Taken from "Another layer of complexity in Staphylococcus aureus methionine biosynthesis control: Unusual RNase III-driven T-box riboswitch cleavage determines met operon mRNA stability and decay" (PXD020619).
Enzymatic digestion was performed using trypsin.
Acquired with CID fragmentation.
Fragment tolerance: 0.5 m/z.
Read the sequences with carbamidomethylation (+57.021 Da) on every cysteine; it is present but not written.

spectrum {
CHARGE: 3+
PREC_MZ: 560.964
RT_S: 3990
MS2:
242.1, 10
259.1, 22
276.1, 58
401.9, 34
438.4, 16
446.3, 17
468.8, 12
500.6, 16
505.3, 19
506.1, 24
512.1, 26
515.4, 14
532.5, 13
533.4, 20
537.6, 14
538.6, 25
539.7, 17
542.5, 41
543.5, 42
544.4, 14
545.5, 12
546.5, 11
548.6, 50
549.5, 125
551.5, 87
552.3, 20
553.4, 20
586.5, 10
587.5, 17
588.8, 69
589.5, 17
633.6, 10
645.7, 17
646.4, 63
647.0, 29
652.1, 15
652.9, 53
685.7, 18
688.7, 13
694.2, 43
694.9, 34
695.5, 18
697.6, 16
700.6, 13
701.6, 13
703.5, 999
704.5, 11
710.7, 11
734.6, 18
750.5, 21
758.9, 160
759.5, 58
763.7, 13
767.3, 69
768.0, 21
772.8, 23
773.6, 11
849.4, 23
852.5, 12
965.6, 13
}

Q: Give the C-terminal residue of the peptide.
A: K = lysine.

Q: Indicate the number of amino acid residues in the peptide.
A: Number of residues: 15.

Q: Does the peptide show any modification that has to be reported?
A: Yes. To be listed: a heavy SILAC label on K10 and a heavy SILAC label on K15.

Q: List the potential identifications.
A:
1) FQNDTSGELK(+8)DAVLK(+8) (99%)

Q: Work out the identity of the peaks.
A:
mz,ion
553.4,y(5)
401.9,y(7)++
538.6,y(10)++
588.8,y(11)++
646.4,y(12)++
703.5,y(13)++
767.3,y(14)++
512.1,y(14)+++
276.1,b(2)
259.1,b(2)-NH3
758.9,y(14)-NH3++ or y(14)-H2O++

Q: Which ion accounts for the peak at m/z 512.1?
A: The ion observed at m/z 512.1 is y(14)+++. It represents the last 14 residues (QNDTSGELKDAVLK), charge 3+.

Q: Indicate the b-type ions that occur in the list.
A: b2.

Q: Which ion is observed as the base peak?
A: The ion y(13)++ gives the peak at m/z 703.5; it corresponds to the last 13 residues (NDTSGELKDAVLK), charge 2+.

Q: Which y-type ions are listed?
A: y5, y7, y10, y11, y12, y13 and y14.